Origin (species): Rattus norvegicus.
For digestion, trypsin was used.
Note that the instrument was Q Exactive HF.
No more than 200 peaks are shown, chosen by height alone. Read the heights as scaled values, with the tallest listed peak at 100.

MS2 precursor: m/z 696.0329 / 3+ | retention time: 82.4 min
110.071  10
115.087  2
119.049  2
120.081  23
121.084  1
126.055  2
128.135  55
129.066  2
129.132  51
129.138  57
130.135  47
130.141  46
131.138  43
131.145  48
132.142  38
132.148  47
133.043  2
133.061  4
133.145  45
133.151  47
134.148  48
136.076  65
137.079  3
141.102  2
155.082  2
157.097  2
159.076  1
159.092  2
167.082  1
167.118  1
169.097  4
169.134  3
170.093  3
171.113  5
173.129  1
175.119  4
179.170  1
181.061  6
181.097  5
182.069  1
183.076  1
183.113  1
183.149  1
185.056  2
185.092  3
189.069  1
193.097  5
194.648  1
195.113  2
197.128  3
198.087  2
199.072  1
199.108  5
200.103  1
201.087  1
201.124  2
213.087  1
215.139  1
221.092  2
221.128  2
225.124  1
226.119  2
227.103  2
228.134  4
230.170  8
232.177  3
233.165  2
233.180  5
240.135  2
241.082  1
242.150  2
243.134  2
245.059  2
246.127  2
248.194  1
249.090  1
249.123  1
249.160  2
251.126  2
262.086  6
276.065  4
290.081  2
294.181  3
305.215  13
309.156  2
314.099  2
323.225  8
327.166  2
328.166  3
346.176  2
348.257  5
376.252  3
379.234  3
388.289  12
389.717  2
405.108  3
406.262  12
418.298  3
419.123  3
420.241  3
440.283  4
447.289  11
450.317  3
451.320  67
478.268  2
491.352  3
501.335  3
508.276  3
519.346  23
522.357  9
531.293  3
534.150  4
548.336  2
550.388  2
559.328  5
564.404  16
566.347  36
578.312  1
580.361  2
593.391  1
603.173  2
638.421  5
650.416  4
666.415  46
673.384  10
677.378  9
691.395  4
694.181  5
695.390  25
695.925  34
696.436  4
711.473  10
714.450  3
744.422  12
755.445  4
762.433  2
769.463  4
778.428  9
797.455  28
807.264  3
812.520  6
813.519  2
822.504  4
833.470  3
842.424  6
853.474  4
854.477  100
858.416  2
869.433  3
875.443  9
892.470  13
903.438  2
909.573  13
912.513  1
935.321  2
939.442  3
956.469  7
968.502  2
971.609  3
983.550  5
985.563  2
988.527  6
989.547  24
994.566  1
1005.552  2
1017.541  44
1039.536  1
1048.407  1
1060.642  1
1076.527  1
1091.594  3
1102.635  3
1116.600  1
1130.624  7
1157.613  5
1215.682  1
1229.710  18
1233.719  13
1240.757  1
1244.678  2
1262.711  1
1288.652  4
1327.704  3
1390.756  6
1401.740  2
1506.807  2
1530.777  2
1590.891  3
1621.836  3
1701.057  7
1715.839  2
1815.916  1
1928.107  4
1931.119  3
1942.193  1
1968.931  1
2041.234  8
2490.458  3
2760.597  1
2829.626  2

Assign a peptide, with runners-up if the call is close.
1. [TMTpro]-TIFMGYLNM[Oxidation]EDK[TMTpro]	very high

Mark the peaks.
- Imm-F, 120.081
- Imm-F iso1, 121.084
- tag reporter, 128.135
- tag reporter, 129.132
- tag reporter, 129.138
- tag reporter, 130.135
- tag reporter, 130.141
- tag reporter, 131.138
- tag reporter, 131.145
- tag reporter, 132.142
- tag reporter, 132.148
- tag reporter, 133.145
- tag reporter, 133.151
- tag reporter, 134.148
- Imm-Y, 136.076
- Imm-Y iso1, 137.079
- int(MG), 189.069
- int(GY-CO), 193.097
- int(GY), 221.092
- int(LN), 228.134
- int(NM[Oxidation]), 262.086
- intact tag, 305.215
- b1, 406.262
- y1, 451.320
- a2, 491.352
- b2-H2O, 501.335
- b2, 519.346
- y2-H2O, 548.336
- y2, 566.347
- a3, 638.421
- b3, 666.415
- y3-H2O, 677.378
- a4, 769.463
- y4-CH4SO, 778.428
- b4, 797.455
- y4, 842.424
- b5, 854.477
- y5-CH4SO, 892.470
- y5-NH3, 939.442
- y5, 956.469
- a6, 989.547
- y6-CH4SO, 1005.552
- b6, 1017.541
- a7, 1102.635
- b7, 1130.624
- b8, 1244.678
- b9-CH4SO, 1327.704